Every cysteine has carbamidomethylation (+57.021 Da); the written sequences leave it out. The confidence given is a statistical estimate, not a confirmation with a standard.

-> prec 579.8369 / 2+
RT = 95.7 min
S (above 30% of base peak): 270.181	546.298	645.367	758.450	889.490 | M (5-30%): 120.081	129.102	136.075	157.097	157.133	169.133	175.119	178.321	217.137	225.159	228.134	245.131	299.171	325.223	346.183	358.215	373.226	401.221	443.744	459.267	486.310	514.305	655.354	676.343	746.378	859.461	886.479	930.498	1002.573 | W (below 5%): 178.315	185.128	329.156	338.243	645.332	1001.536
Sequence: GVLMLVSINGR
Match confidence: tentative, 50%
Other contenders: GVLMLVSLNGR (tentative, 50%)
Leucine and isoleucine cannot be told apart here.
Peaks accounted for for the leading candidate: 645.367 [y6], 758.450 [y7], 546.298 [y5], 889.490 [y8], 270.181 [b3], 157.097 [b2], 129.102 [a2], 228.134 [int(IN)], 245.131 [int(LM)], 217.137 [int(LM-CO)], 401.221 [b4], 459.267 [y4], 1002.573 [y9], 175.119 [y1], 346.183 [y3], 486.310 [a5], 514.305 [b5], 373.226 [a4], 358.215 [int(LML)], 329.156 [y3-NH3]

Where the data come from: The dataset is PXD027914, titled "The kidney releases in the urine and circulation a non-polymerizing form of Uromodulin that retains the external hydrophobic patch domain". Sample conditions: organism: Homo sapiens; method: Orbitrap Fusion Lumos, trypsin digest, EThcD. Digestion enzyme: trypsin. Fragmentation = HCD.